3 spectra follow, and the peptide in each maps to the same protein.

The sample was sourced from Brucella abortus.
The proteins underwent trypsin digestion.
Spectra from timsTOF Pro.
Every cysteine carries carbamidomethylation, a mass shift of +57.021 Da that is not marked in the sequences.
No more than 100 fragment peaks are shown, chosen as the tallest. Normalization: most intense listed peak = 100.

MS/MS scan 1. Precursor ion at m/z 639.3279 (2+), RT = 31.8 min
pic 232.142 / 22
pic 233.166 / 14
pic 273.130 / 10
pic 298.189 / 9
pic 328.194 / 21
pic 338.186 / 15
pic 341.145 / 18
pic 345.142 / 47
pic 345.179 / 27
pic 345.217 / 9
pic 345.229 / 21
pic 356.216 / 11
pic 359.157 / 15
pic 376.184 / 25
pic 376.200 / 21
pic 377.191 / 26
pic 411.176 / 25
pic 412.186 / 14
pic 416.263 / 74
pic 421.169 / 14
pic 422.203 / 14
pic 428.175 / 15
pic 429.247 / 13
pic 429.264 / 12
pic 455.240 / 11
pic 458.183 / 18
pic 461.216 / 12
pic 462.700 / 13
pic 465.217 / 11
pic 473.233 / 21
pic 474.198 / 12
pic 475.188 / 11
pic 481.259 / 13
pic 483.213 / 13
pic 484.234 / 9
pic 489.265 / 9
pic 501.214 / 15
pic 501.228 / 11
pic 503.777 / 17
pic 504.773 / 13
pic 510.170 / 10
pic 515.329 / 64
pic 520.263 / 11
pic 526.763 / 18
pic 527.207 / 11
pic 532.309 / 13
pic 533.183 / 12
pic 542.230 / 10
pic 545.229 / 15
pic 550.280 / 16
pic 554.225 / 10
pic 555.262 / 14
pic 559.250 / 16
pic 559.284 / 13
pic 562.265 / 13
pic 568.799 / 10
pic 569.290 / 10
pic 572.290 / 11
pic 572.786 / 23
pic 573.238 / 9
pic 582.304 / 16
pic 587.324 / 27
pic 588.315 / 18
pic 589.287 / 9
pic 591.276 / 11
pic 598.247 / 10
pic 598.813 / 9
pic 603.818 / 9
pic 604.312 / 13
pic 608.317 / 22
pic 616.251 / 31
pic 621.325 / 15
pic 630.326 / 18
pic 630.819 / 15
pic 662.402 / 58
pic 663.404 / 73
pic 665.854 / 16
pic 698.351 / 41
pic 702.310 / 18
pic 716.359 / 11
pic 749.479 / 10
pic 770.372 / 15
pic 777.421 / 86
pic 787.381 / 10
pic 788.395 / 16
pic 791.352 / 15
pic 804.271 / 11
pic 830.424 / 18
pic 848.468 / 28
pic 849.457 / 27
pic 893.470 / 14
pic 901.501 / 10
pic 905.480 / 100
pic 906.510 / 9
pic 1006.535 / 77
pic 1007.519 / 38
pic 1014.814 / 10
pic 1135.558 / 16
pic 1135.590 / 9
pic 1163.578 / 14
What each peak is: 232.14 is y(2), 345.23 is y(3), 416.26 is y(4), 515.33 is y(5), 662.40 is y(6), 777.42 is y(7), 848.47 is y(8), 905.48 is y(9), 1006.54 is y(10), 503.78 is y(10)++, 1135.59 is y(11), 603.82 is y(12)++, 501.23 is b(6), 616.25 is b(7), 328.19 is y(3)-NH3, 559.28 is y(11)-H2O++, 412.19 is b(5)-H2O, 483.21 is b(6)-H2O, 598.25 is b(7)-H2O, 630.33 is p-H2O++, 630.82 is p-NH3++, 345.14 is TGAD internal, 359.16 is AETG internal
Rank 1: AAETGADFVALGR
ID confidence: high, 99%
Not ruled out: none close

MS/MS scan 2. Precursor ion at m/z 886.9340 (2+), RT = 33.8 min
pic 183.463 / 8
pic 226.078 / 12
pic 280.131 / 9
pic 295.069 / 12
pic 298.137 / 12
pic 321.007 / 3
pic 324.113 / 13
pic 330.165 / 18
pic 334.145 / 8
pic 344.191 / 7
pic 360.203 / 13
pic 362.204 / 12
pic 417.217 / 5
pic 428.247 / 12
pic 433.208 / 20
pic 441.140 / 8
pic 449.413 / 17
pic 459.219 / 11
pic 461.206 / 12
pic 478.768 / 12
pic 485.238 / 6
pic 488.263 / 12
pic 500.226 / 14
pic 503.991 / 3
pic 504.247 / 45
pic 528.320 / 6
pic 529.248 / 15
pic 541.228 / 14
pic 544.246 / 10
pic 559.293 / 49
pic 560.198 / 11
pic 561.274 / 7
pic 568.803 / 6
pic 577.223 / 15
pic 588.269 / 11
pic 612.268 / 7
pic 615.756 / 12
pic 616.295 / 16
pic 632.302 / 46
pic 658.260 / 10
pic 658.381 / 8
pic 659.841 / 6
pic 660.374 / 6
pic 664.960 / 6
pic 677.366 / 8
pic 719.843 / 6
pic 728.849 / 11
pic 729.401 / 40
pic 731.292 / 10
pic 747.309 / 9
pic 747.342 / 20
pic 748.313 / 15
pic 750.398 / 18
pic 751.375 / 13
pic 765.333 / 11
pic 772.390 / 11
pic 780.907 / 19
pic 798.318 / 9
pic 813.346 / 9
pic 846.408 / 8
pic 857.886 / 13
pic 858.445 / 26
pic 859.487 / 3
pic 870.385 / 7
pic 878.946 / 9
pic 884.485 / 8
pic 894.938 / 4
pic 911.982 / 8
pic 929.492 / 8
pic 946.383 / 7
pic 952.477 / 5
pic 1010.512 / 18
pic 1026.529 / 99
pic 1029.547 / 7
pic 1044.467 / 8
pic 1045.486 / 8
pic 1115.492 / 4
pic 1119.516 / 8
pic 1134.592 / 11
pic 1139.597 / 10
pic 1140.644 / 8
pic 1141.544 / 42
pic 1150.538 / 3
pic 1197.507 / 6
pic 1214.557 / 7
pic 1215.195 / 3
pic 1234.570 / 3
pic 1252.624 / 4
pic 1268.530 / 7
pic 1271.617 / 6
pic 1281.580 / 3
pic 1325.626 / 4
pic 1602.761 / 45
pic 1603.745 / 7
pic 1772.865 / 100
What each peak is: 360.20 is y(3), 488.26 is y(4), 559.29 is y(5), 729.40 is y(7), 858.45 is y(8), 929.49 is y(9), 1026.53 is y(10), 1141.54 is y(11), 1602.76 is y(15), 433.21 is b(4), 504.25 is b(5), 632.30 is b(6), 747.34 is b(7), 1044.47 is b(10), 1115.49 is b(11), 1214.56 is b(12), 719.84 is y(14)-NH3++, 1772.87 is p
Rank 1: AVFDAQDPAEAVAQANR
ID confidence: high, 99%
Not ruled out: none close

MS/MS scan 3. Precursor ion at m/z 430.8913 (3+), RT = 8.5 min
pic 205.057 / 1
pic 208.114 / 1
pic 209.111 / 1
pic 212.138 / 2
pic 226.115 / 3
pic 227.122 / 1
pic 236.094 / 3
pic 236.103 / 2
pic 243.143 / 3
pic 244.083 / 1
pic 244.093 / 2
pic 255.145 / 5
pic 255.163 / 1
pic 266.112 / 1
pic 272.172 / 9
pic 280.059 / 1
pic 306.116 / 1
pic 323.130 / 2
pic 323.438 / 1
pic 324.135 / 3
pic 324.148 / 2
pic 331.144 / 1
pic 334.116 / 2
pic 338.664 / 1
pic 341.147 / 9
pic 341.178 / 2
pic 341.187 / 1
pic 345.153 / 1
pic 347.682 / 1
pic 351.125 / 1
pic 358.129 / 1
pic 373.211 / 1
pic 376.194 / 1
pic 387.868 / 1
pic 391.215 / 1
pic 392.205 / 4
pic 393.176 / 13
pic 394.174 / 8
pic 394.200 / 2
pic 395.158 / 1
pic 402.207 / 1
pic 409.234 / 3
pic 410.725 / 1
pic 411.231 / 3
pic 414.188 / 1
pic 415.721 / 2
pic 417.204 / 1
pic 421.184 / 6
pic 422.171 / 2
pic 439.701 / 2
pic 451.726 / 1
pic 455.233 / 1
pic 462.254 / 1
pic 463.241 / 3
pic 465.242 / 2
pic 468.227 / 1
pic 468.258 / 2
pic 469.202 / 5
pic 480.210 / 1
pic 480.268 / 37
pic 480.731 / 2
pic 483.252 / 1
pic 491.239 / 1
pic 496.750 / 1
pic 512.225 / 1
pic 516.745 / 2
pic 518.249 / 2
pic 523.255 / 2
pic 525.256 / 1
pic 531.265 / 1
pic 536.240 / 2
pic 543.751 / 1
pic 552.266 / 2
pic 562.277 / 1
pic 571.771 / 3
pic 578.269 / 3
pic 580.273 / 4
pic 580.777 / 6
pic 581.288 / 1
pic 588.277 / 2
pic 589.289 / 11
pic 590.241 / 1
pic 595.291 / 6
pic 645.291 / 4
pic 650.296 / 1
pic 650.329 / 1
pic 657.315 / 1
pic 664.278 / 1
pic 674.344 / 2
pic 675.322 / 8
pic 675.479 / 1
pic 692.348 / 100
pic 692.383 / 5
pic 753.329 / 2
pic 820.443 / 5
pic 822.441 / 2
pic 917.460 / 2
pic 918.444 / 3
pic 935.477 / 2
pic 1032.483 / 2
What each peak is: 272.17 is y(2), 409.23 is y(3), 480.27 is y(4), 595.29 is y(5), 692.35 is y(6), 820.44 is y(7), 410.73 is y(7)++, 525.26 is y(9)++, 589.29 is y(11)++, 255.15 is y(2)-NH3, 392.21 is y(3)-NH3, 463.24 is y(4)-NH3, 578.27 is y(5)-NH3, 674.34 is y(6)-H2O, 675.32 is y(6)-NH3, 917.46 is y(8)-NH3, 1032.48 is y(9)-NH3, 516.75 is y(9)-NH3++, 552.27 is y(10)-NH3++, 580.78 is y(11)-NH3++, 243.14 is NK internal, 244.09 is GAD internal, 421.18 is PDAH internal
Rank 1: IGADNKPDAHPR
ID confidence: high, 99%
Not ruled out: none close

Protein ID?
Hypothetical thiamine-phosphate pyrophosphorylase (BruAb1_1692, Q57BH3).

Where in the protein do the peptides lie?
IGADNKPDAHPR (140-151), AAETGADFVALGR (181-193), AVFDAQDPAEAVAQANR (194-210).

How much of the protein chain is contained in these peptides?
A total of 42 of 221 residues (19%).